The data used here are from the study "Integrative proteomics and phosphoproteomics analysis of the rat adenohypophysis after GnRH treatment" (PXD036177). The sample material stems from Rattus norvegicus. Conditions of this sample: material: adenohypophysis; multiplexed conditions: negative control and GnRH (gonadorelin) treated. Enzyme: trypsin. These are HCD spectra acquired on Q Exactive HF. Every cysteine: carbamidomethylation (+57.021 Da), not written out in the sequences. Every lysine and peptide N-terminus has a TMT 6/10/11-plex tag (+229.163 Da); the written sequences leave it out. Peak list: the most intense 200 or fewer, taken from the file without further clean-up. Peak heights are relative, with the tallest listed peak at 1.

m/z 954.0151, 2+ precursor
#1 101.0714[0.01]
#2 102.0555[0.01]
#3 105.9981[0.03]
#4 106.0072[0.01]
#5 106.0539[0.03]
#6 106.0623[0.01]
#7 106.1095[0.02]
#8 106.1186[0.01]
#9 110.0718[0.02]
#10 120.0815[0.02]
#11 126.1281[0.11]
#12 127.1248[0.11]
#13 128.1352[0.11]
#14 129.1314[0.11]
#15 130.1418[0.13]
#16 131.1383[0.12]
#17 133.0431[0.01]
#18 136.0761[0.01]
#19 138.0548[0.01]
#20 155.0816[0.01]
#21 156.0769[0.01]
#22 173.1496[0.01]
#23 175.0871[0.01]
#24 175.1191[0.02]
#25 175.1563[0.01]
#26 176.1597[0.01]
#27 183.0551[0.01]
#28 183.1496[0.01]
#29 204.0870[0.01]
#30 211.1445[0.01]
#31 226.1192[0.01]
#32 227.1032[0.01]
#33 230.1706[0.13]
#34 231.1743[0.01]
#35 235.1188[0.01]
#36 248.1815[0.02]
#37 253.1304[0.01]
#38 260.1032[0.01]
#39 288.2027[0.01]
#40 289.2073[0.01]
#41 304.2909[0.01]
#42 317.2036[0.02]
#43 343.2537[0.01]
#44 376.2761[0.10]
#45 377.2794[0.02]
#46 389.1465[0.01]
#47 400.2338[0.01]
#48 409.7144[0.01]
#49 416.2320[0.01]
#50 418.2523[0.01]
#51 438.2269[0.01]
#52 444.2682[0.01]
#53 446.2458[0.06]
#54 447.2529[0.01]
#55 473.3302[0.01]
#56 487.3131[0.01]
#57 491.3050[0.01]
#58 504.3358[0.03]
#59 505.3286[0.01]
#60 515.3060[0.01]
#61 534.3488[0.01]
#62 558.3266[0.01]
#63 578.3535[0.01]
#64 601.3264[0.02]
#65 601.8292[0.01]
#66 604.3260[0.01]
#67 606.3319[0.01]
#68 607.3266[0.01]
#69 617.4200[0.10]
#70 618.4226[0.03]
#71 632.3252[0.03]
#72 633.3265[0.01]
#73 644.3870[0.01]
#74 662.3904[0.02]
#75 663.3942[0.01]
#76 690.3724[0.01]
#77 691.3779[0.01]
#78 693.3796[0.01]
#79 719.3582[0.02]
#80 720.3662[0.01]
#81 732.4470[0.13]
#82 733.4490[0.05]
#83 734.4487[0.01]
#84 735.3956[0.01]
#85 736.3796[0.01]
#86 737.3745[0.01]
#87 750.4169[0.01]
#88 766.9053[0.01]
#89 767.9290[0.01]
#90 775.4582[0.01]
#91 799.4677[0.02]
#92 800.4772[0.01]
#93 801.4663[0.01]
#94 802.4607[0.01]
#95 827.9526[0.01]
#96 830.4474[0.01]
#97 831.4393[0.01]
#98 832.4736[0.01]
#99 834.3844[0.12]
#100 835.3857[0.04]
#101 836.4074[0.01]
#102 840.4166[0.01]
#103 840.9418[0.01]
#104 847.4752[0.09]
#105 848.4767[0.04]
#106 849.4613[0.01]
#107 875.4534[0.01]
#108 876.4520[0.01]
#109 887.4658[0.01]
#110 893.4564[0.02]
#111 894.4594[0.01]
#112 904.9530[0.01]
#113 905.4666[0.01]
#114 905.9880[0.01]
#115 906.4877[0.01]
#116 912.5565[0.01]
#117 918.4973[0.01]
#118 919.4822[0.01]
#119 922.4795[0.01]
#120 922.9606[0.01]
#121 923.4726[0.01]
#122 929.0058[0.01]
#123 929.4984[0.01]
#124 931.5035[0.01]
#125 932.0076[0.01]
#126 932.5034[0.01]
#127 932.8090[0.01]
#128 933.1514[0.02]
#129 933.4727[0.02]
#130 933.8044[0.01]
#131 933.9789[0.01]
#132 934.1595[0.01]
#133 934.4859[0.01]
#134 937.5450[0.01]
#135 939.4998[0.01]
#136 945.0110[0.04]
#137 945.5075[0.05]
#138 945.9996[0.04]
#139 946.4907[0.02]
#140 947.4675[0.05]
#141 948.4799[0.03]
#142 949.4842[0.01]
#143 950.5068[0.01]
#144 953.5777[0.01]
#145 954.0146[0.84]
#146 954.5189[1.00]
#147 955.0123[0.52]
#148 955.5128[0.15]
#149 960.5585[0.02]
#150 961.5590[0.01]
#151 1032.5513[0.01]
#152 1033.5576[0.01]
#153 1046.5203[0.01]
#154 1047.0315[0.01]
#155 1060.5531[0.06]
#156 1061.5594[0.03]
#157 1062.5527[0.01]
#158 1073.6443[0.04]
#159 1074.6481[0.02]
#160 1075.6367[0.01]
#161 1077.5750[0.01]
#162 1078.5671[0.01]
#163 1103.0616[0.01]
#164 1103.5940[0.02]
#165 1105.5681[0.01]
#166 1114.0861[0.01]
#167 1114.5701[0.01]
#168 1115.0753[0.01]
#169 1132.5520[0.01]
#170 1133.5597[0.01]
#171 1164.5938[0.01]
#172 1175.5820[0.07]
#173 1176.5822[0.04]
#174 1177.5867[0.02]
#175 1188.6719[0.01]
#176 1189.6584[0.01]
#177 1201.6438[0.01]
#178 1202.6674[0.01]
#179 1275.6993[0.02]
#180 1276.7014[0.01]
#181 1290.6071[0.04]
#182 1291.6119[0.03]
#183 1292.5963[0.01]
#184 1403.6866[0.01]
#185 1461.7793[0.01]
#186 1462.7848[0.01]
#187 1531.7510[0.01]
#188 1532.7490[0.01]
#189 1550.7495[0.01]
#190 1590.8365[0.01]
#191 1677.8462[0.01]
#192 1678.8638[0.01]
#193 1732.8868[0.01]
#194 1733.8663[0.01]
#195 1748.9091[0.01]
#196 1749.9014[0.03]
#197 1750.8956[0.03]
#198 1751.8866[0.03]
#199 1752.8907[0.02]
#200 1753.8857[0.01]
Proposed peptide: SEWSDLLN(deam)DLQK
Reliability: very high, 99%
Modified residues: deamidation on N8 | Formula: C79[13C]8H137N17[15N]2O28 | Calculated mass: 1906.0090 Da | Backbone bonds with an ion: 11 of 11 | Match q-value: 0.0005 | Protein match: ATP-dependent 6-phosphofructokinase, muscle type (Pfkm, P47858) | Species: Rattus norvegicus | Precursor neutral mass: 1906.016 Da | Order taken from the database: none
Peaks accounted for:
* 954.5189 = parent++ iso1
* 954.0146 = parent++
* 955.0123 = parent++ iso2
* 955.5128 = parent++ iso3
* 230.1706 = intact tag
* 732.4470 = y4
* 130.1418 = tag reporter
* 131.1383 = tag reporter
* 834.3844 = b5
* 127.1248 = tag reporter
* 128.1352 = tag reporter
* 129.1314 = tag reporter
* 126.1281 = tag reporter
* 617.4200 = y3
* 376.2761 = y1
* 847.4752 = y5
* 1175.5820 = b8
* 446.2458 = b2
* 1060.5531 = b7
* 945.5075 = parent-NH3++
* 947.4675 = b6
* 733.4490 = y4 iso1
* 1176.5822 = b8 iso1
* 1073.6443 = y7
* 848.4767 = y5 iso1
* 835.3857 = b5 iso1
* 1290.6071 = b9
* 945.0110 = parent-H2O++
* 1061.5594 = b7 iso1
* 618.4226 = y3 iso1
* 1291.6119 = b9 iso1
* 632.3252 = b3
* 504.3358 = y2
* 317.2036 = b1
* 960.5585 = y6
* 1074.6481 = y7 iso1
* 1275.6993 = y9
* 719.3582 = b4
* 1177.5867 = b8 iso2
* 377.2794 = y1 iso1
* 1188.6719 = y8
* 961.5590 = y6 iso1
* 1276.7014 = y9 iso1
* 1461.7793 = y10
* 447.2529 = b2 iso1
* 418.2523 = a2
* 604.3260 = a3
* 1462.7848 = y10 iso1
* 830.4474 = y5-NH3
* 231.1743 = intact tag iso1
* 633.3265 = b3 iso1
* 289.2073 = a1
* 1532.7490 = b11 iso1
* 734.4487 = y4 iso2
* 720.3662 = b4 iso1
* 1531.7510 = b11
* 101.0714 = immonium Q
* 1403.6866 = b10
* 487.3131 = y2-NH3
* 389.1465 = internal WSD
* 1590.8365 = y11
* 102.0555 = immonium E